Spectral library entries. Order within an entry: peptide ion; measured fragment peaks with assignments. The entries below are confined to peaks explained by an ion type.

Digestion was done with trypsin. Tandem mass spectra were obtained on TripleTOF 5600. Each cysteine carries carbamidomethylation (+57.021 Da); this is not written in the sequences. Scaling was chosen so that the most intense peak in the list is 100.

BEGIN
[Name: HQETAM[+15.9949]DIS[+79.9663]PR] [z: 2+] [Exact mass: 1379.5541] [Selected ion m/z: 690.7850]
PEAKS
	110.071 : 10 (imm H)
	249.096 : 7 (b2-NH3+)
	266.125 : 14 (b2+)
	272.171 : 18 (y2+)
	377.162 : 3 (b3-H2O+)
	439.173 : 3 (y3+)
	454.276 : 21 (y4-H3PO4+)
	552.264 : 5 (y4+)
	569.297 : 5 (y5-H3PO4+)
	681.787 : 4 (prec-H2O++)
	829.313 : 6 (b7+)
	888.421 : 4 (y8-H3PO4+)
	1011.419 : 10 (b9-H3PO4+)
	1017.465 : 7 (y9-H3PO4+)
	1115.437 : 5 (y9+)
	1380.564 : 100 (prec+)
END
Probability: 0.99

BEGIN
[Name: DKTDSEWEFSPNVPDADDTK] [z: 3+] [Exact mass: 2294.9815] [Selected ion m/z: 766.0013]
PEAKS
	120.081 : 8 (imm F)
	212.104 : 14 (internal PN)
	226.118 : 10 (b2-H2O+)
	231.099 : 6 (y4-NH3++)
	248.158 : 8 (y2+)
	381.168 : 6 (y7++)
	398.203 : 8 (internal SPNV)
	442.199 : 10 (b4-H2O+)
	460.198 : 8 (b4+)
	514.182 : 10 (internal PDADD)
	536.250 : 10 (y10++)
	676.281 : 6 (b6+)
	743.322 : 10 (y7-H2O+)
	759.346 : 12 (b13-H2O++)
	761.327 : 100 (y7+)
	860.403 : 16 (y8+)
	862.354 : 6 (b7+)
	974.459 : 6 (y9+)
	991.405 : 16 (b8+)
	1071.506 : 29 (y10+)
	1138.481 : 22 (b9+)
	1225.488 : 25 (b10+)
	1535.670 : 23 (b13+)
END
Probability: 0.99

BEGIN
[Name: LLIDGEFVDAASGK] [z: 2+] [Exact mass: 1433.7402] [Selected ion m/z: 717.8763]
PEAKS
	187.109 : 12 (y2-NH3+)
	199.179 : 38 (a2+)
	204.135 : 12 (y2+)
	227.174 : 64 (b2+)
	291.164 : 44 (y3+)
	340.262 : 12 (b3+)
	362.204 : 18 (y4+)
	433.234 : 15 (y5+)
	449.168 : 12 (internal DGEF)
	548.274 : 23 (y6+)
	647.339 : 29 (y7+)
	794.406 : 34 (y8+)
	980.476 : 41 (y10+)
	1095.495 : 100 (y11+)
	1190.572 : 12 (y12-H2O+)
	1208.596 : 64 (y12+)
END
Probability: 0.99